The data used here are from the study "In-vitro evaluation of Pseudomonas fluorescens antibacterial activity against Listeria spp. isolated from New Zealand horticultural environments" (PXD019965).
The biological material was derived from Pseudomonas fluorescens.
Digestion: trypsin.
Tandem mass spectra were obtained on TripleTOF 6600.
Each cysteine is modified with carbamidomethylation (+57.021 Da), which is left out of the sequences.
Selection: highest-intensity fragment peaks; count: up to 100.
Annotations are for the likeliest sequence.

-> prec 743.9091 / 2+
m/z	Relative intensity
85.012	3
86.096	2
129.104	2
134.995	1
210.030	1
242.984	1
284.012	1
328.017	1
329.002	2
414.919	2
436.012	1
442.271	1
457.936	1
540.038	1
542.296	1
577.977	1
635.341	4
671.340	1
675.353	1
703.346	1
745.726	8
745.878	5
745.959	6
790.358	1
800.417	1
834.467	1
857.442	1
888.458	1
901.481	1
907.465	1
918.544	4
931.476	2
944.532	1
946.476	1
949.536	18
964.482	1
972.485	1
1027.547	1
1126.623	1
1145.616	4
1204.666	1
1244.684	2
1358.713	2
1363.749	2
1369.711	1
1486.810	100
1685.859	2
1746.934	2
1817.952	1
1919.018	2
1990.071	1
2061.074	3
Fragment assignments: 1486.810 -> parent, 1145.616 -> y10, 1244.684 -> y11, 1358.713 -> y12, 86.096 -> Imm-L/I, 944.532 -> y8, 1027.547 -> b9-H2O, 671.340 -> y12-NH3^2, 442.271 -> y4
Potential peptides:
1. KNVSNFLQNPLGR - very likely
PTMs: none
Formula: C65H107N21O19
Theoretical neutral mass: 1485.8052 Da
Stretches of unproven order: S4-N5, F6-N9, P10-R13